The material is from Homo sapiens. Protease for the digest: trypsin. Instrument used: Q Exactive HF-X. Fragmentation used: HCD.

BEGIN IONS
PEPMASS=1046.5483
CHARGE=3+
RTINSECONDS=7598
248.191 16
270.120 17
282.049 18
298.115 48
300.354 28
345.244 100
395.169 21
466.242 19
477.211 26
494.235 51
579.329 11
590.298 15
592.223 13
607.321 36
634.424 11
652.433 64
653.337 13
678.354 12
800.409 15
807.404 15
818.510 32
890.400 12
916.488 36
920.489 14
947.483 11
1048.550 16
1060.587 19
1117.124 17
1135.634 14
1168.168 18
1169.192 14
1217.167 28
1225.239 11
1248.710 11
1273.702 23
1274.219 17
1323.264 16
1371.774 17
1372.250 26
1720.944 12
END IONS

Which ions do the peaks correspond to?
248.191 = y2 +PK(+4.03), 345.244 = y3 +P, 652.433 = y6 +PPL, 916.488 = y8 +PS(+79.97), 1135.634 = y10 +SK(+4.03), 1248.710 = y11 +L, 1720.944 = y16, 1060.587 = y20^2+, 1117.124 = y21^2+ +L, 1217.167 = y23^2+ +AE, 1273.702 = y24^2+ +I, 1323.264 = y25^2+ +V, 1371.774 = y26^2+ +P, 282.049 = b2 +NS(+79.97), 592.223 = b5 +NPV, 818.510 = y8-H3PO4, 1168.168 = y23-H3PO4^2+, 298.115 = b3-H3PO4, 395.169 = b4-H3PO4, 494.235 = b5-H3PO4, 607.321 = b6-H3PO4, 678.354 = b7-H3PO4, 807.404 = b8-H3PO4, 920.489 = b9-H3PO4

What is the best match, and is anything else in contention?
NS(+79.97)NPVIAELSQAINSGTLLSK(+4.03)PS(+79.97)PPLPPK(+4.03) (prob. 0.99)

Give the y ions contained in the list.
y2, y3, y6, y8, y10, y11, y16, y20, y21, y23, y24, y25 and y26.

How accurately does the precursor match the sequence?
The error is +5.4 ppm relative to the theoretical m/z of 1046.5427.

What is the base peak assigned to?
That's y3 at m/z 345.244, in other words the last 3 residues (PPK), charge 1+.